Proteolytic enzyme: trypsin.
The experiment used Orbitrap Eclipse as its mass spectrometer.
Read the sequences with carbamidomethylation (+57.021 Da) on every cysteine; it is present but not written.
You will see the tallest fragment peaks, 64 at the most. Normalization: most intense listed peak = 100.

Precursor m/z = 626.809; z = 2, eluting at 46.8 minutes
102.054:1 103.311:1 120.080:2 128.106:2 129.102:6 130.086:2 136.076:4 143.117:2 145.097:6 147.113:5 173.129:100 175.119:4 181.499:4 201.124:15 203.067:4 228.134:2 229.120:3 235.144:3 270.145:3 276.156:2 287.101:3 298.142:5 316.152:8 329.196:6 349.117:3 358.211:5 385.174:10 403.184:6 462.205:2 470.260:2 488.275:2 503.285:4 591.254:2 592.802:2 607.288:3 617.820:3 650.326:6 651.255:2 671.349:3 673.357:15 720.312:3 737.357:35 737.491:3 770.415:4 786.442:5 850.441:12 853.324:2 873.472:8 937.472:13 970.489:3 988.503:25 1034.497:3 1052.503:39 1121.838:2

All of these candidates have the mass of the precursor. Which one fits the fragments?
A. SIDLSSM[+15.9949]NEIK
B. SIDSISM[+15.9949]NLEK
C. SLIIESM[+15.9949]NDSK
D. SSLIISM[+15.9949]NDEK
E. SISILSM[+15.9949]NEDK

SIDSISM[+15.9949]NLEK, labeled B. Counting the matched b and y ions gives 8 for A, 11 for B, 3 for C, 2 for D and 3 for E.

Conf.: secure
Fragment matches: {"173.129": "a2", "1052.503": "y9", "737.357": "y6", "988.503": "y9-64", "673.357": "y6-64", "201.124": "b2", "937.472": "y8", "850.441": "y7", "385.174": "b4-18", "873.472": "y8-64", "316.152": "b3", "403.184": "b4", "650.326": "y5", "129.102": "y1-18", "298.142": "b3-18", "786.442": "y7-64", "147.113": "y1", "503.285": "y4", "203.067": "int. DS", "1034.497": "y9-18", "349.117": "int. SM[+15.9949]N", "229.120": "int. ID", "130.086": "y1-17", "462.205": "int. ISM[+15.9949]N", "228.134": "int. NL", "276.156": "y2", "102.054": "immonium E"}